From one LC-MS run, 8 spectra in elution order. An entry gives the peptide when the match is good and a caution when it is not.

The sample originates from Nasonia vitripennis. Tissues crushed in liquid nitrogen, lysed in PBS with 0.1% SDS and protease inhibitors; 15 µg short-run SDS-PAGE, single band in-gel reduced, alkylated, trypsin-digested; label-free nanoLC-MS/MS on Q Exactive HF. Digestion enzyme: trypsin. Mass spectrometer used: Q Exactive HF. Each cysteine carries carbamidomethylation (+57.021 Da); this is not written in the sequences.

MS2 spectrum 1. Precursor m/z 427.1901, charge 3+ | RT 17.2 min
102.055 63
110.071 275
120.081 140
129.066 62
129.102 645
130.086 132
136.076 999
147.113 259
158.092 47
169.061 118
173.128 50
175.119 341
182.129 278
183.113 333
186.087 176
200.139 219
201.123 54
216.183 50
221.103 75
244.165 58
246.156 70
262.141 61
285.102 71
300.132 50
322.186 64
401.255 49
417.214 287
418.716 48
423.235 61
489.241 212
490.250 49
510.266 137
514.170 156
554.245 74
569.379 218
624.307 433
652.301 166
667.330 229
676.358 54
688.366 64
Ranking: not identified

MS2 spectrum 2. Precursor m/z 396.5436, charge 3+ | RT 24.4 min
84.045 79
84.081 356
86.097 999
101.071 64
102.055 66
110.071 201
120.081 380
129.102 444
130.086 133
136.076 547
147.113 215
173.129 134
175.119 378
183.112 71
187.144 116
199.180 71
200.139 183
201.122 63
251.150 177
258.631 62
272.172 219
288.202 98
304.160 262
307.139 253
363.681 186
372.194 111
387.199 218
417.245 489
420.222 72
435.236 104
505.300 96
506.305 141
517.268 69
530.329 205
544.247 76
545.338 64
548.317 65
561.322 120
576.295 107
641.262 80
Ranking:
- HKDYNLLER (0.90)
Matched intensity: 49%
What each peak is:
84.045: imm. E-H2O
84.081: imm. K-NH3
86.097: imm. L/I
102.055: imm. E
110.071: imm. H
136.076: imm. Y
175.119: y1
304.160: y2
417.245: y3
517.268: y8-NH3^2
530.329: y4
544.247: b4
641.262: b5-NH3

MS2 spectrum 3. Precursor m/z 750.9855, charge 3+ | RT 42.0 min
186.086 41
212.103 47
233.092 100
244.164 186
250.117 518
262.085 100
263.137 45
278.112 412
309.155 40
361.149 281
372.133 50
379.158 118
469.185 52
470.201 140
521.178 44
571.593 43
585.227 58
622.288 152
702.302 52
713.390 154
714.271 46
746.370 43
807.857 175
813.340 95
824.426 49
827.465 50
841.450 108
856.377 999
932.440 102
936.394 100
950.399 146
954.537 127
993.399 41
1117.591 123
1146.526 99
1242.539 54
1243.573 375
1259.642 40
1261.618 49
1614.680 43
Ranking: unidentified

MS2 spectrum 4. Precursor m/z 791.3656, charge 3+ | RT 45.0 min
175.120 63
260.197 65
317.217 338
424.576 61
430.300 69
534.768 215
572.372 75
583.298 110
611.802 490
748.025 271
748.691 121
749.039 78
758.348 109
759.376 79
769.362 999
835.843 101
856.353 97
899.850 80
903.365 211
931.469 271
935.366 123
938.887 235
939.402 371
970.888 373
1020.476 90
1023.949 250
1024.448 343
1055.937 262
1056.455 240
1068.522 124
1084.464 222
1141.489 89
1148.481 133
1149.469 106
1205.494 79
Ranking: unassigned

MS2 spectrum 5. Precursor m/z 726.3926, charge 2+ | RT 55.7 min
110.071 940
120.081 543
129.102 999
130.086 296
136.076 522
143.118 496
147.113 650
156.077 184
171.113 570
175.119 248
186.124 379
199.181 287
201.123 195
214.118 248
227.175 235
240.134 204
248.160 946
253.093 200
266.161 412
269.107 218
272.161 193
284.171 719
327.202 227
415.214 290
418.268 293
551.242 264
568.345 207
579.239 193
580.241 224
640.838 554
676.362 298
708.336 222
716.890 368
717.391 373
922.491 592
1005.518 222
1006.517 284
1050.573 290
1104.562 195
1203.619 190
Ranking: no confident match

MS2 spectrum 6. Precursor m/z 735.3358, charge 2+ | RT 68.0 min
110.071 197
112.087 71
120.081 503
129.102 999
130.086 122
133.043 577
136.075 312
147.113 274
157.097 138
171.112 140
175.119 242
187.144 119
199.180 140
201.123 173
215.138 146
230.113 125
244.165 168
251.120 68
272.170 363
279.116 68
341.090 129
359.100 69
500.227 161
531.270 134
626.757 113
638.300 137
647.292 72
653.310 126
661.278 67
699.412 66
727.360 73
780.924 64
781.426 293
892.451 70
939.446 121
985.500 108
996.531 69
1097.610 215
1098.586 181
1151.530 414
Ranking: unknown

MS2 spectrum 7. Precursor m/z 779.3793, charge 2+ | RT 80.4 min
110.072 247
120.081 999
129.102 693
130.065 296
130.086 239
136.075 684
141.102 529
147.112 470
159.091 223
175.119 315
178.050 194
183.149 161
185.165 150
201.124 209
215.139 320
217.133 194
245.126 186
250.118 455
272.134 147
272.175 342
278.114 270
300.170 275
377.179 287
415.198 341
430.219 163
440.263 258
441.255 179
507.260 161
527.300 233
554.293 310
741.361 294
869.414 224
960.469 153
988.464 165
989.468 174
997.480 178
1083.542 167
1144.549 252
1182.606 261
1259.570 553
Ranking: no reliable match

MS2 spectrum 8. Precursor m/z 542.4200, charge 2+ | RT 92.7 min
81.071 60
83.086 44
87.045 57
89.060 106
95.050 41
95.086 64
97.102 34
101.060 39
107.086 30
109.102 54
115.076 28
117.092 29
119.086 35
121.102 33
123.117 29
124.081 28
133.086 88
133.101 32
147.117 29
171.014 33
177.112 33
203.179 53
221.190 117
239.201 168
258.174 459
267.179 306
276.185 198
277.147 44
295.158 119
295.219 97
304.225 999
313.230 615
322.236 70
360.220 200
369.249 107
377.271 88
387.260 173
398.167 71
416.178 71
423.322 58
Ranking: unassigned